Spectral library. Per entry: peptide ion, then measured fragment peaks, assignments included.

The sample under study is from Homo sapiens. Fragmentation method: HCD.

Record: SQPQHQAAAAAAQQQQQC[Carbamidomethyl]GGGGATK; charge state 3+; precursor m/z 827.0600
171.149;12%
186.076;15%
204.086;63%
207.189;100%
207.207;13%
216.097;14% [b2]
240.098;11%
248.161;12% [y2]
319.202;8% [y3]
366.142;10%
368.157;13%
496.243;8%
531.263;8% [b11(2+)]
547.282;41% [y7]
707.317;47% [y8]
775.376;9%
777.351;12% [b7]
817.357;10% [y9-H2O]
818.345;29% [y9-NH3]
835.371;15% [y9]
846.421;15%
848.392;11% [b8]
919.427;27% [b9]
946.395;33% [y10-NH3]
948.425;12%
963.422;31% [y10]
990.479;14% [b10]
1061.509;33% [b11]
1074.446;14% [y11-NH3]
1091.488;26% [y11]
1132.538;31% [b12]
1202.531;25% [y12-NH3]
1209.485;9%
1219.547;28% [y12]
1260.587;11% [b13]
1347.592;13% [y13]
1422.641;40%
1453.560;30%
1930.471;8%
2136.590;8%
Estimated confidence: 0.99

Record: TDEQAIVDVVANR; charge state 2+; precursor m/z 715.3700
175.120;15% [y1]
185.166;7% [int. IV-CO]
199.182;23%
200.104;9% [int. QA]
213.162;6% [int. IV]
217.084;30% [b2]
227.177;26%
240.100;18% [int. EQ-H2O]
245.079;14% [int. DE]
258.111;13% [int. EQ]
284.011;7%
311.138;13% [int. EQA-H2O]
316.153;11%
329.147;10% [int. EQA]
346.127;22% [b3]
360.201;22% [y3]
363.154;12%
373.140;14% [int. DEQ]
424.224;11%
444.176;17% [int. DEQA]
459.271;29% [y4]
460.288;6%
474.187;16% [b4]
527.212;7% [b5-H2O]
545.223;34% [b5]
558.340;34% [y5]
584.238;13%
602.247;14%
673.370;60% [y6]
697.326;14%
772.438;100% [y7]
815.476;18%
885.522;74% [y8]
907.454;6%
956.562;68% [y9]
992.422;15%
1084.613;18% [y10]
1105.501;6%
1107.547;6%
1273.574;6%
Estimated confidence: 0.90

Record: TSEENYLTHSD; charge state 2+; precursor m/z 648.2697
110.071;47% [imm(H)]
116.071;23%
120.081;8%
127.050;12%
129.102;12%
136.076;17% [imm(Y)]
143.081;35%
161.092;65% [a2]
171.076;65% [b2-H2O]
173.091;19%
175.118;20%
189.086;54% [b2]
195.087;13%
199.071;22% [int. SE-H2O]
217.081;18% [int. SE]
221.077;14% [y2]
225.097;24% [int. HS]
226.082;11%
239.113;65% [int. TH]
241.081;36% [int. EE-H2O]
256.092;7%
259.091;16% [int. EE]
300.117;35% [b3-H2O]
326.145;12% [int. THS]
340.124;62% [y3-H2O]
352.196;12% [int. LTH]
355.124;29%
358.134;100% [y3]
400.228;20%
441.172;41% [y4-H2O]
459.181;60% [y4]
518.186;11%
554.254;21% [y5-H2O]
572.267;63% [y5]
717.321;16% [y6-H2O]
735.328;36% [y6]
849.369;23% [y7]
960.399;14% [y8-H2O]
978.400;23%
979.418;16%
Estimated confidence: 0.99